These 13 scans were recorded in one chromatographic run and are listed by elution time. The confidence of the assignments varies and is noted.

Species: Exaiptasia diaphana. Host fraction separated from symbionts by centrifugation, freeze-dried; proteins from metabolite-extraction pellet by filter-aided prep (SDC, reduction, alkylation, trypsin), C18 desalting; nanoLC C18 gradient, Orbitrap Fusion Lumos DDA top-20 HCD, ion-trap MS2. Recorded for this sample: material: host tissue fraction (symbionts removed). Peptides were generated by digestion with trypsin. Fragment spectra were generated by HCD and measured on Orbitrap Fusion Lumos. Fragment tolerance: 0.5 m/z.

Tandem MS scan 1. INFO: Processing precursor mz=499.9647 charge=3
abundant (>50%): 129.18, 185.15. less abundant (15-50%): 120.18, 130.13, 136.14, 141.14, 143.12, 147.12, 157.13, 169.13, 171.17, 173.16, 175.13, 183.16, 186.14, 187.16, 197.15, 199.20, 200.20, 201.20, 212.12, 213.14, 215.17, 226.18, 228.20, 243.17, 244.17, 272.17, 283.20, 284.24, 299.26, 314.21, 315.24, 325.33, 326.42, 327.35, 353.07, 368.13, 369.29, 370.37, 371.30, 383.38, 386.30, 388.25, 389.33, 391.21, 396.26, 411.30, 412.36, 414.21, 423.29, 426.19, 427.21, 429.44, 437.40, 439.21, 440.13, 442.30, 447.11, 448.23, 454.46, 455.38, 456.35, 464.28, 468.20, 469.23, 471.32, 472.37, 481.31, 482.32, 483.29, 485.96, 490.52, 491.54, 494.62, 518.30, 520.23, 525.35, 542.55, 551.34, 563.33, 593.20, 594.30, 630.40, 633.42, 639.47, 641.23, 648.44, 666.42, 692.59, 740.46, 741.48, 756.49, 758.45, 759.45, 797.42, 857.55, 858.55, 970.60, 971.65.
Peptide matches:
- IAQTIIVQNKGPSK with an M+1 precursor - 0.99
PTMs: none | Monoisotopic mass: 1495.8722 Da | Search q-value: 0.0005
What each peak is: 129.18 = y(1)-H2O, 185.15 = b(2), 485.96 = y(9)++, 970.60 = y(9), 491.54 = b(9)++, 157.13 = a(2), 147.12 = y(1), 482.32 = b(9)-H2O++, 758.45 = y(7), 429.44 = y(8)++, 857.55 = y(8), 692.59 = y(13)++, 388.25 = y(4), 370.37 = b(7)++, 314.21 = y(3)-NH3, 630.40 = y(6), 414.21 = b(4), 971.65 = y(9) 13C, 396.26 = b(4)-H2O, 542.55 = y(10)++, 858.55 = y(8) 13C, 759.45 = y(7) 13C

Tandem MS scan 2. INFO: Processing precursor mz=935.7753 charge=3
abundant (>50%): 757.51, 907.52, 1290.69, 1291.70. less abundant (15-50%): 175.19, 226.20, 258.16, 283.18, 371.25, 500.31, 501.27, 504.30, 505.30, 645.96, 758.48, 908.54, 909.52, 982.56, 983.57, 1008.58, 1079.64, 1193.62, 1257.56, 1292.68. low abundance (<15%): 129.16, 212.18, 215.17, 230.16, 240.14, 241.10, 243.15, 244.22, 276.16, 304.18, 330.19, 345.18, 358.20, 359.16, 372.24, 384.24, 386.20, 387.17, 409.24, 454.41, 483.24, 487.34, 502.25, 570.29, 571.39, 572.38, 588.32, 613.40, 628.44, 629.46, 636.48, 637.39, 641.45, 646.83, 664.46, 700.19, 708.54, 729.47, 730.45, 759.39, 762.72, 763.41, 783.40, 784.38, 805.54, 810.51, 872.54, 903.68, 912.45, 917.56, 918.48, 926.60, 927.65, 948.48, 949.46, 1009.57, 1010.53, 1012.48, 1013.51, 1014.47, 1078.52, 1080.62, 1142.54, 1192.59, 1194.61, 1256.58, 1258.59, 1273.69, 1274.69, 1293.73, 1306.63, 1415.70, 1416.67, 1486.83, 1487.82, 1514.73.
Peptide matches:
- TRIEAGEPQC(cam)DSAVPNATPC(cam)QIAYR with an M+1 precursor - 0.98
PTMs: carbamidomethylation on C10 and carbamidomethylation on C20 | Monoisotopic mass: 2803.3018 Da | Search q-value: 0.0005 | Source protein: Uncharacterized protein (A0A913YK56) | Position in protein: 629-653
What each peak is: 1290.69 = y(11), 1291.70 = y(11) 13C, 757.51 = b(7), 907.52 = y(7), 758.48 = b(7) 13C, 908.54 = y(7) 13C, 1193.62 = y(10), 982.56 = b(9), 500.31 = b(4), 258.16 = b(2), 175.19 = y(1), 504.30 = y(4)-H2O, 1257.56 = b(11), 371.25 = b(3), 1008.58 = y(8), 1079.64 = y(9), 645.96 = y(11)++, 571.39 = b(5), 1258.59 = b(11) 13C, 1009.57 = y(8) 13C, 1194.61 = y(10) 13C, 1080.62 = y(9) 13C, 1415.70 = b(13), 454.41 = y(7)++, 1142.54 = b(10), 240.14 = b(2)-H2O, 729.47 = a(7), 1273.69 = y(11)-NH3, 629.46 = b(11)++, 1416.67 = b(13) 13C, 230.16 = a(2), 708.54 = b(13)++, 628.44 = b(6), 1514.73 = b(14), 409.24 = y(3), 810.51 = y(6), 1306.63 = b(24)-H2O++, 1274.69 = y(11)-NH3 13C, 483.24 = b(4)-NH3

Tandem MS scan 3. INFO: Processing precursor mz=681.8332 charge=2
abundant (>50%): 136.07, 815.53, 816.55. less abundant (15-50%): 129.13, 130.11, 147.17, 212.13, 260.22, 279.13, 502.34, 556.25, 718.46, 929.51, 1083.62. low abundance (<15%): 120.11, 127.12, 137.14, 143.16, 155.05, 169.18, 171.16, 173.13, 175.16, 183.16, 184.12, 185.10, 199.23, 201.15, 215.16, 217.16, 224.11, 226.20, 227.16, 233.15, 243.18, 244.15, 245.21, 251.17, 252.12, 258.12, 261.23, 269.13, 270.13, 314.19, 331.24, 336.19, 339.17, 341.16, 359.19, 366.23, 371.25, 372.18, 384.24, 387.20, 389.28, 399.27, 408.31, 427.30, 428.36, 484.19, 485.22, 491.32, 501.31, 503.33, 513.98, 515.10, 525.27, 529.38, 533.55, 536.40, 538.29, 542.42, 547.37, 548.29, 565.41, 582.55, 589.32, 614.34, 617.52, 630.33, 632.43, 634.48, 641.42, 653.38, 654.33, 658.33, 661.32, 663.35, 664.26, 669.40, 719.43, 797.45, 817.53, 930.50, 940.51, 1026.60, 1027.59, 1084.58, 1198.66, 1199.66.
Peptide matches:
- YDGPNPSELELK with an M+1 precursor - 0.99
PTMs: none | Monoisotopic mass: 1360.6511 Da | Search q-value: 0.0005 | Source protein: Tight junction protein ZO-1-like (A0A913X555) | Position in protein: 1291-1302
What each peak is: 815.53 = y(7), 816.55 = y(7) 13C, 129.13 = y(1)-H2O, 147.17 = y(1), 260.22 = y(2), 502.34 = y(4), 929.51 = y(8), 279.13 = b(2), 1083.62 = y(10), 718.46 = y(6), 513.98 = y(9)++, 251.17 = a(2), 408.31 = y(7)++, 1084.58 = y(10) 13C, 930.50 = y(8) 13C, 389.28 = y(3), 1198.66 = y(11), 542.42 = y(10)++, 1026.60 = y(9), 547.37 = b(5), 371.25 = y(3)-H2O, 719.43 = y(6) 13C, 243.18 = y(2)-NH3, 503.33 = y(4) 13C, 336.19 = b(3), 797.45 = y(7)-H2O, 614.34 = y(5)-NH3, 1199.66 = y(11) 13C, 1027.59 = y(9) 13C

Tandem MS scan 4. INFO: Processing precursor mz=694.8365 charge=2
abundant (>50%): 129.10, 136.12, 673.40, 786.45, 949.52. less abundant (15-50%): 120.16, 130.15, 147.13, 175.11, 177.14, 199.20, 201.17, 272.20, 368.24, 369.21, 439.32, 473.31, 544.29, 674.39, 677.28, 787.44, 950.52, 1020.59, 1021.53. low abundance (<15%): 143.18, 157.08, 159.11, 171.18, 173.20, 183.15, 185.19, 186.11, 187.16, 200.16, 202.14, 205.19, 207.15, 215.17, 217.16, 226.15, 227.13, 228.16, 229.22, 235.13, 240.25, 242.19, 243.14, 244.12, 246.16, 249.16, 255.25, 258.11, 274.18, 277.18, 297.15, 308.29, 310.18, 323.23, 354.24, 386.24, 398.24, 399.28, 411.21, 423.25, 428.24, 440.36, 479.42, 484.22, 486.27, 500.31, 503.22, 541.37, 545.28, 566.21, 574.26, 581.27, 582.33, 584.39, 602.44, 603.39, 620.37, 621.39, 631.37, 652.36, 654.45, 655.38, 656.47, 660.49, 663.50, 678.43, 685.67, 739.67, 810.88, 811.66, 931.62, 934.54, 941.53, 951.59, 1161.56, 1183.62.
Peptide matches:
- GFYAYIEASNPR with an M+1 precursor - 0.99
PTMs: none | Monoisotopic mass: 1386.6568 Da | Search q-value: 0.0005 | Source protein: MAM domain-containing protein (A0A913XEE5) | Position in protein: 786-797
What each peak is: 136.12 = immonium Y, 786.45 = y(7), 949.52 = y(8), 673.40 = y(6), 368.24 = b(3), 1020.59 = y(9), 544.29 = y(5), 950.52 = y(8) 13C, 787.44 = y(7) 13C, 120.16 = immonium F, 272.20 = y(2), 674.39 = y(6) 13C, 1021.53 = y(9) 13C, 473.31 = y(4), 175.11 = y(1), 439.32 = b(4), 177.14 = a(2), 685.67 = precursor-H2O++, 386.24 = y(3), 545.28 = y(5) 13C, 187.16 = b(2)-H2O, 655.38 = y(6)-H2O, 205.19 = b(2), 1183.62 = y(10), 574.26 = a(5), 411.21 = a(4), 602.44 = b(5), 584.39 = b(5)-H2O

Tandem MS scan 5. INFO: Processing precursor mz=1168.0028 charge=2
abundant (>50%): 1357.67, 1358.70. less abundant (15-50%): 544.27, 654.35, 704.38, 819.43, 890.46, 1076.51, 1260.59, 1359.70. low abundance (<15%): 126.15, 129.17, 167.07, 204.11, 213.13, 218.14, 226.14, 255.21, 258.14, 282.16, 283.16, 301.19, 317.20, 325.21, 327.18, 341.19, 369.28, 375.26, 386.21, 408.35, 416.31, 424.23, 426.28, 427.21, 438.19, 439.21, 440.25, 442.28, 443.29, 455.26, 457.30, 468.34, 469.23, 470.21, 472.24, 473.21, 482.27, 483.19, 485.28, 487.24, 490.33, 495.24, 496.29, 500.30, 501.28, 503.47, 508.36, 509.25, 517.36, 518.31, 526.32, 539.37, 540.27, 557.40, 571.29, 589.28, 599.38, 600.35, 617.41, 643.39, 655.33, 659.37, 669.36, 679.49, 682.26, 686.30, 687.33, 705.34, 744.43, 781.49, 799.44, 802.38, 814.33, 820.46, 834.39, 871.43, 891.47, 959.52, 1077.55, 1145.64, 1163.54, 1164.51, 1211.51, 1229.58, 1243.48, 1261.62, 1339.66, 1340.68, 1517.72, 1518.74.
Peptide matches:
- GGSVGC(cam)VSLC(cam)PPSWADC(cam)GPNEK with an M+1 precursor - 0.99
PTMs: carbamidomethylation on C6, carbamidomethylation on C10 and carbamidomethylation on C17 | Monoisotopic mass: 2332.9875 Da | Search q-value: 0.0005 | Source protein: Uncharacterized protein (A0A913XKG7) | Position in protein: 84-105
What each peak is: 1357.67 = y(12), 1358.70 = y(12) 13C, 704.38 = y(6) or b(8), 890.46 = y(8), 819.43 = y(7), 1260.59 = y(11), 544.27 = y(5), 1076.51 = y(9), 1261.62 = y(11) 13C, 1163.54 = y(10), 487.24 = y(4), 820.46 = y(7) 13C, 891.47 = y(8) 13C, 1164.51 = y(10) 13C, 679.49 = y(12)++, 500.30 = b(6)-H2O, 1340.68 = y(12)-NH3, 687.33 = y(6)-NH3 or b(8)-NH3, 1517.72 = y(13), 686.30 = b(8)-H2O or y(6)-H2O, 1339.66 = y(12)-H2O, 1077.55 = y(9) 13C, 526.32 = y(5)-H2O, 258.14 = y(2)-H2O, 490.33 = a(6), 799.44 = b(9)-H2O, 959.52 = b(10)-H2O, 599.38 = b(7)-H2O, 283.16 = b(4)-H2O, 301.19 = b(4), 518.31 = b(6), 1518.74 = y(13) 13C, 129.17 = y(1)-H2O, 470.21 = y(4)-NH3, 589.28 = a(7), 802.38 = y(7)-NH3, 1243.48 = y(11)-NH3, 617.41 = b(7)

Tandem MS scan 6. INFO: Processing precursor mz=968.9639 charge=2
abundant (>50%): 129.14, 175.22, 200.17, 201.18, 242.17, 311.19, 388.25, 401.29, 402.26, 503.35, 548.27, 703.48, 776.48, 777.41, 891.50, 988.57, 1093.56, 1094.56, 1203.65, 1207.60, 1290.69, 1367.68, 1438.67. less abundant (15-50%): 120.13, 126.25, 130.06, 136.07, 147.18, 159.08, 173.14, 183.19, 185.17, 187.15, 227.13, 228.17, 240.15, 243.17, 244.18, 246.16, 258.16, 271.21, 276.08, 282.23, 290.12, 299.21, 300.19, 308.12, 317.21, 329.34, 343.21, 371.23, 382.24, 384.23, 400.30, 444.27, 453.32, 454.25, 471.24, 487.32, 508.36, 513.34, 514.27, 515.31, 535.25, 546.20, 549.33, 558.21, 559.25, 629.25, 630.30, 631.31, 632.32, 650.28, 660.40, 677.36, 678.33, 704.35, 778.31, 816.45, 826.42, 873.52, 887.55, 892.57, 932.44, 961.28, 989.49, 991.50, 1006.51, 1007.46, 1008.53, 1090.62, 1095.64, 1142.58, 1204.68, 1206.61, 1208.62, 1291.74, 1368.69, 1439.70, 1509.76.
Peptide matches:
- VSIQAAC(cam)LSDDVEFPER with an M+1 precursor - 0.98
PTMs: carbamidomethylation on C7 | Monoisotopic mass: 1934.9044 Da | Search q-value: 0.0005 | Source protein: Allantoate amidinohydrolase (A0A913YUL6) | Position in protein: 104-120
What each peak is: 401.29 = y(3), 175.22 = y(1), 1093.56 = y(9), 548.27 = y(4), 776.48 = y(6), 891.50 = y(7), 187.15 = b(2), 1206.61 = y(10), 1006.51 = y(8), 120.13 = immonium F, 1142.58 = b(11)-H2O, 282.23 = b(3)-H2O, 1007.46 = y(8) 13C, 677.36 = y(5), 826.42 = b(8)-NH3, 660.40 = y(5)-NH3, 159.08 = a(2), 873.52 = y(7)-H2O

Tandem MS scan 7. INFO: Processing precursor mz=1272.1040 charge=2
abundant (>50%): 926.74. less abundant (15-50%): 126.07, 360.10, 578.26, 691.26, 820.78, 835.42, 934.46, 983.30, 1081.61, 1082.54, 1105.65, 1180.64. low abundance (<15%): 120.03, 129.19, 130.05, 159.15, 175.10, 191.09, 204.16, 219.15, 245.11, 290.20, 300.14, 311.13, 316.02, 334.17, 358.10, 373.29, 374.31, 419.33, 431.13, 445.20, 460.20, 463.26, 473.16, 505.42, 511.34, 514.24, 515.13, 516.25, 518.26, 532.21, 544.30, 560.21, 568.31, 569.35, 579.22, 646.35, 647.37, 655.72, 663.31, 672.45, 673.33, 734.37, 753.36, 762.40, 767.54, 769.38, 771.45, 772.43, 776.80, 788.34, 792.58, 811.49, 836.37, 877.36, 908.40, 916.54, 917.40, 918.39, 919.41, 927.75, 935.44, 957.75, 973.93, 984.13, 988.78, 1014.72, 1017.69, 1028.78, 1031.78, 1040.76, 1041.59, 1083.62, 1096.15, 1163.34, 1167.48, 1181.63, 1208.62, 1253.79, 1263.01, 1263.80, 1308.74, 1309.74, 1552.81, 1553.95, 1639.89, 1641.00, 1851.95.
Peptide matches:
- FADEDIPDSPFKVFVTSEVEDR with an M+1 precursor - 0.99
PTMs: none | Monoisotopic mass: 2541.1911 Da | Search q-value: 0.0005 | Source protein: Calponin-homology (CH) domain-containing protein (A0A913WYH0) | Position in protein: 2925-2946
What each peak is: 926.74 = y(16)++, 983.30 = y(17)++, 1081.61 = y(9), 578.26 = b(5), 1082.54 = y(9) 13C, 1180.64 = y(10), 820.78 = y(14)++, 835.42 = y(7), 934.46 = y(8), 691.26 = b(6), 175.10 = y(1), 1181.63 = y(10) 13C, 734.37 = y(6), 334.17 = b(3), 663.31 = a(6), 579.22 = b(5) 13C, 836.37 = y(7) 13C, 290.20 = y(2), 463.26 = b(4), 560.21 = b(5)-H2O, 1040.76 = y(18)++, 1552.81 = y(13), 1553.95 = y(13) 13C, 1308.74 = y(11), 935.44 = y(8) 13C, 1639.89 = y(14), 419.33 = y(3), 1641.00 = y(14) 13C, 445.20 = b(4)-H2O, 219.15 = b(2), 1851.95 = y(16), 518.26 = y(4), 191.09 = a(2), 788.34 = b(7), 916.54 = y(8)-H2O, 647.37 = y(5)

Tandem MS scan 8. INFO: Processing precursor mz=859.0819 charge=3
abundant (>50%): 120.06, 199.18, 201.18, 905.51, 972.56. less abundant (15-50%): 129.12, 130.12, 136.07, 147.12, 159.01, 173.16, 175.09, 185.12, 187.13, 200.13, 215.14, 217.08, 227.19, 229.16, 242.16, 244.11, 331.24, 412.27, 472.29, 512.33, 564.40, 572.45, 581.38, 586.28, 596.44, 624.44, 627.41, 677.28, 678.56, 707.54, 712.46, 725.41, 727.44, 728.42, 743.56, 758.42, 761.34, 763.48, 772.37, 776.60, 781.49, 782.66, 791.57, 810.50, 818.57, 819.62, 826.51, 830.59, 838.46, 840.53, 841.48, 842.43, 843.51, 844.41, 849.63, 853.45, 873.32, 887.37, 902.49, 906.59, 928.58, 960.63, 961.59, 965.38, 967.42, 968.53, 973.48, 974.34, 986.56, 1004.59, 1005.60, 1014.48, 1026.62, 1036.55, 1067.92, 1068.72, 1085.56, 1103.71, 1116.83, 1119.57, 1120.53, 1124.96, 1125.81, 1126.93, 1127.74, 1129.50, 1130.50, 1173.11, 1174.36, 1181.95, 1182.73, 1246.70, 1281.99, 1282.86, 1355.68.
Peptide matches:
- ILDERPENC(cam)IDVFEDFSYLAK with an M+2 precursor - 0.99
PTMs: carbamidomethylation on C9 | Monoisotopic mass: 2572.2156 Da | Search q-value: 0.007 | Source protein: Radial spokehead-like protein (A0A913X249) | Position in protein: 34-54
What each peak is: 120.06 = immonium F, 199.18 = a(2), 972.56 = y(8), 201.18 = y(2)-NH3, 129.12 = y(1)-H2O, 1174.36 = y(19)++, 1119.57 = y(9), 843.51 = y(7), 728.42 = y(6), 227.19 = b(2), 1116.83 = y(18)++, 853.45 = b(7), 147.12 = y(1), 973.48 = y(8) 13C, 1120.53 = y(9) 13C, 136.07 = immonium Y, 627.41 = b(5), 678.56 = b(11)++, 844.41 = y(7) 13C, 1355.68 = b(11), 581.38 = y(5), 564.40 = b(9)++ or y(5)-NH3, 331.24 = y(3), 967.42 = b(8)

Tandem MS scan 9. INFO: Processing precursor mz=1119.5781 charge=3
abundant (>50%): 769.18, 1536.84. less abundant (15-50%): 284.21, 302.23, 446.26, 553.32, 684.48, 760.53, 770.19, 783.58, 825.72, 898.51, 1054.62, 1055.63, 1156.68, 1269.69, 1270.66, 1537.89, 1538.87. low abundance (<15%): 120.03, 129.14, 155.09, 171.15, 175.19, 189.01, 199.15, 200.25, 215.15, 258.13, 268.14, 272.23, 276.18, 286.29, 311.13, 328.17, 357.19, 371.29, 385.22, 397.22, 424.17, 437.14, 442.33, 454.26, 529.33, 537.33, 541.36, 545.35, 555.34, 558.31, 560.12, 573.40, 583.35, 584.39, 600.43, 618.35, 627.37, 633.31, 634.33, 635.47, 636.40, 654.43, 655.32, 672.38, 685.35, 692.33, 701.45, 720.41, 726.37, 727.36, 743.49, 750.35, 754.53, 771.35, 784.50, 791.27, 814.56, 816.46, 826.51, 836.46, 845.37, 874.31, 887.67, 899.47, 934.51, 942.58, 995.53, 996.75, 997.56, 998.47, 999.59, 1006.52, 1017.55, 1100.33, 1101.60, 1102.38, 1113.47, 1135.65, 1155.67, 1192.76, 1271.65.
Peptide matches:
- TSILTGVANDDGSGFLGTIPGINTGVDVTHGLTR with an M+1 precursor - 0.98
PTMs: none | Monoisotopic mass: 3354.7056 Da | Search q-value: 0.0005 | Source protein: Carboxylic ester hydrolase (A0A913WX74) | Position in protein: 324-357
What each peak is: 769.18 = y(15)++, 1536.84 = y(15), 1537.89 = y(15) 13C, 284.21 = b(3)-H2O, 1269.69 = y(12), 783.58 = y(7), 1054.62 = y(10), 898.51 = y(8), 684.48 = y(6), 302.23 = b(3), 1055.63 = y(10) 13C, 446.26 = y(4), 825.72 = y(16)++, 555.34 = b(6)-H2O, 899.47 = y(8) 13C, 1155.67 = y(11), 672.38 = b(7), 784.50 = y(7) 13C, 583.35 = y(5), 276.18 = y(2), 171.15 = b(2)-H2O, 175.19 = y(1), 654.43 = b(7)-H2O, 120.03 = immonium F, 720.41 = y(14)++, 997.56 = y(9), 1113.47 = precursor-H2O+++, 743.49 = b(8), 573.40 = b(6), 371.29 = y(3)-H2O, 1192.76 = y(24)++, 545.35 = a(6)

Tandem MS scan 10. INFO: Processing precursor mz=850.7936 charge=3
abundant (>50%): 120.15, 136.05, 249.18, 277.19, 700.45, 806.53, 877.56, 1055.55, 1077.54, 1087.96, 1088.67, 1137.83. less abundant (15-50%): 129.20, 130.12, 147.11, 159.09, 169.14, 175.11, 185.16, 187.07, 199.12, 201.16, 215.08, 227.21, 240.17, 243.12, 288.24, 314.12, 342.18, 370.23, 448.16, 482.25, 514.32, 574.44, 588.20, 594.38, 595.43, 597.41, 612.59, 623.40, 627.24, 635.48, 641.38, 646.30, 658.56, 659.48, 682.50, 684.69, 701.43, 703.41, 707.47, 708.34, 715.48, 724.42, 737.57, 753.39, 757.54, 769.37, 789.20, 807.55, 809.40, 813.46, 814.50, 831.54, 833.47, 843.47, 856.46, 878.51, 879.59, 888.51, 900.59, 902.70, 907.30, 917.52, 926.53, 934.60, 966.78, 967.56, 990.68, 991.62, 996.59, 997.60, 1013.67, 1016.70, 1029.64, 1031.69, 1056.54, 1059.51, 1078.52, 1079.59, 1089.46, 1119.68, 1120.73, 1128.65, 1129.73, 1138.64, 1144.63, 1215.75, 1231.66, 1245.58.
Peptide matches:
- LFGSQVASSAEPAALELAVINYGIK with an M+2 precursor - 0.99
PTMs: none | Monoisotopic mass: 2547.3585 Da | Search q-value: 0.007 | Source protein: Carbonic anhydrase (A0A913WWL4) | Position in protein: 72-96
What each peak is: 877.56 = y(8), 806.53 = y(7), 136.05 = immonium Y, 1077.54 = b(11), 120.15 = immonium F, 707.47 = y(6), 990.68 = y(9), 147.11 = y(1), 807.55 = y(7) 13C, 878.51 = y(8) 13C, 1119.68 = y(10), 703.41 = b(7), 1078.52 = b(11) 13C, 588.20 = b(12)++, 594.38 = y(5), 243.12 = b(2)-H2O or y(2)-NH3, 715.48 = b(15)++, 1215.75 = y(11)-NH3, 1059.51 = b(11)-H2O, 1144.63 = y(23)++, 623.40 = b(13)++, 1245.58 = b(13)

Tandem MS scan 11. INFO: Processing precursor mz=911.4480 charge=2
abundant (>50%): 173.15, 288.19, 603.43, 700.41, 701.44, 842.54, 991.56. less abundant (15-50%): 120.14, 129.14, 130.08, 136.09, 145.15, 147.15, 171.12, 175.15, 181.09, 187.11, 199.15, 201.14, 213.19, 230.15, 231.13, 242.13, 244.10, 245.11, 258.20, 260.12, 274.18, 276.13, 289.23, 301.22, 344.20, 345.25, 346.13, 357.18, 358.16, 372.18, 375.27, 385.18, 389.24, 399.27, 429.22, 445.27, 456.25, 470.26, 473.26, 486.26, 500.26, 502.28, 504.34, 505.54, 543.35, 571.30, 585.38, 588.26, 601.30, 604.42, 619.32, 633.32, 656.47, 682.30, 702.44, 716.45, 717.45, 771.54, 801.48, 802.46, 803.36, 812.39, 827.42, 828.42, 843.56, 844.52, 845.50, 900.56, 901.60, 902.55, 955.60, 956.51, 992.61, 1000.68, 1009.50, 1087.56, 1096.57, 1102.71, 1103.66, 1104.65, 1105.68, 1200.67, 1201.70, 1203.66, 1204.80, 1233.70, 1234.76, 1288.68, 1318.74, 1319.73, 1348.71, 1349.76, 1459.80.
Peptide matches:
- TADNADELFQIVEDLK with an M+1 precursor - 0.99
PTMs: none | Monoisotopic mass: 1819.8840 Da | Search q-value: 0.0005 | Source protein: RanBD1 domain-containing protein (A0A913WWI5) | Position in protein: 381-396
What each peak is: 288.19 = b(3), 991.56 = y(8), 173.15 = b(2), 603.43 = y(5), 504.34 = y(4), 375.27 = y(3), 120.14 = immonium F, 992.61 = y(8) 13C, 145.15 = a(2), 716.45 = y(6), 1105.68 = b(10), 1104.65 = y(9), 1348.71 = y(11), 147.15 = y(1), 129.14 = y(1)-H2O, 1349.76 = y(11) 13C, 260.12 = a(3) or y(2), 473.26 = b(5), 844.52 = y(7), 571.30 = b(6)-NH3, 1233.70 = y(10), 588.26 = b(6), 486.26 = y(4)-H2O, 1200.67 = b(11)-H2O, 604.42 = y(5) 13C, 456.25 = b(5)-NH3, 385.18 = b(4)-NH3, 1087.56 = b(10)-H2O, 585.38 = y(5)-H2O, 445.27 = a(5), 1234.76 = y(10) 13C, 812.39 = b(8)-H2O

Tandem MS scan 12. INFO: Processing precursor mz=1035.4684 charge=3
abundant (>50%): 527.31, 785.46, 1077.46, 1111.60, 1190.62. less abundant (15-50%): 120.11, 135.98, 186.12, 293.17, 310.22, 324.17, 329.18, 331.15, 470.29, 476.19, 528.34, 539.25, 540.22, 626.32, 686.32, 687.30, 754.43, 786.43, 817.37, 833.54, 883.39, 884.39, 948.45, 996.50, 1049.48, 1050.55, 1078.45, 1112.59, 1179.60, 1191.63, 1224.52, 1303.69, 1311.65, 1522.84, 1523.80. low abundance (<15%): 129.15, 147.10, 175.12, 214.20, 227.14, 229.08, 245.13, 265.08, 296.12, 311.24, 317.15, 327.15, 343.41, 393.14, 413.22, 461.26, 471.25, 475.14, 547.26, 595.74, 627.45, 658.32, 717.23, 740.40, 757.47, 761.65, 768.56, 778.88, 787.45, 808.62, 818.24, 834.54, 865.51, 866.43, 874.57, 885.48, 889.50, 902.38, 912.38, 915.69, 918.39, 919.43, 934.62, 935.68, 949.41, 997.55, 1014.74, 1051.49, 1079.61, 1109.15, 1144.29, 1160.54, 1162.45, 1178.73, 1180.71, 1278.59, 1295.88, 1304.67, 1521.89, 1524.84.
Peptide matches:
- H(cam)ETNFVYEIIDNTC(cam)SLDIEQVGC(cam)YK - 0.50
- (cam)-HETNFVYEIIDNTC(cam)SLDIEQVGC(cam)YK - 0.10
- HE(cam)TNFVYEIIDNTC(cam)SLDIEQVGC(cam)YK - 0.10
What each peak is, assuming the first: 1077.46 = b(8), 785.46 = b(6), 527.31 = y(4), 1190.62 = b(9), 1111.60 = y(9) or b(18)++, 686.32 = b(5), 1078.45 = b(8) 13C, 883.39 = y(7), 786.43 = b(6) 13C, 948.45 = b(7), 626.32 = y(5), 135.98 = immonium Y, 754.43 = y(6), 1191.63 = b(9) 13C, 539.25 = b(4), 470.29 = y(3), 324.17 = b(2), 996.50 = y(8), 1049.48 = a(8), 884.39 = y(7) 13C, 1311.65 = y(11), 817.37 = b(13)++, 120.11 = immonium F, 293.17 = y(2)-NH3, 310.22 = y(2), 1224.52 = y(10), 528.34 = y(4) 13C, 1303.69 = b(10), 147.10 = y(1), 129.15 = y(1)-H2O, 1304.67 = b(10) 13C, 658.32 = a(5), 627.45 = y(5) 13C, 1160.54 = y(19)++, 949.41 = b(7) 13C, 296.12 = a(2), 471.25 = y(3) 13C, 1014.74 = y(17)++

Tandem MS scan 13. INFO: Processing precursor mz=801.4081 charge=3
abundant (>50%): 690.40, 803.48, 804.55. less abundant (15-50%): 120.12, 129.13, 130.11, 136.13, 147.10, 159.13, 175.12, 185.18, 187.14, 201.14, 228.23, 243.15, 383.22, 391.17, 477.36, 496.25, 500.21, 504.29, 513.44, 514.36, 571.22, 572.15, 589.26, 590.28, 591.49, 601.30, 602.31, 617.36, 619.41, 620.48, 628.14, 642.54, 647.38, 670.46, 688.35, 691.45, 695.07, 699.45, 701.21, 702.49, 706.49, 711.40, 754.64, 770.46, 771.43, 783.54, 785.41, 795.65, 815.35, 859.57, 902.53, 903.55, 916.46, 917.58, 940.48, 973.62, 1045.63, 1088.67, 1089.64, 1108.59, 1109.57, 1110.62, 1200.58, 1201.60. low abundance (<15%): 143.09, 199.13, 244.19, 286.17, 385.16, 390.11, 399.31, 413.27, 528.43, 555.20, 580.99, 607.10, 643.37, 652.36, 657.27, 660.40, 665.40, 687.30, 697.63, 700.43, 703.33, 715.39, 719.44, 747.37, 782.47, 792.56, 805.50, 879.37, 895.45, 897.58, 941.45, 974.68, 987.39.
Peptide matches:
- LAITNPTADTSDIDAVIADLSER with an M+1 precursor - 0.99
PTMs: none | Monoisotopic mass: 2400.2020 Da | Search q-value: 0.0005 | Source protein: Dystonin-like (A0A913WYD5) | Position in protein: 7167-7189
What each peak is: 803.48 = y(7), 690.40 = y(6), 804.55 = y(7) 13C, 619.41 = y(5), 902.53 = y(8), 504.29 = y(4), 691.45 = y(6) 13C, 1088.67 = y(10), 185.18 = b(2), 1089.64 = y(10) 13C, 1201.60 = y(11), 903.55 = y(8) 13C, 1200.58 = b(12), 973.62 = y(9), 175.12 = y(1), 702.49 = y(13)++, 391.17 = y(3), 620.48 = y(5) 13C, 711.40 = b(7), 602.31 = y(5)-NH3, 513.44 = b(5), 974.68 = y(9) 13C, 782.47 = b(8), 286.17 = y(2)-H2O, 399.31 = b(4), 897.58 = b(9)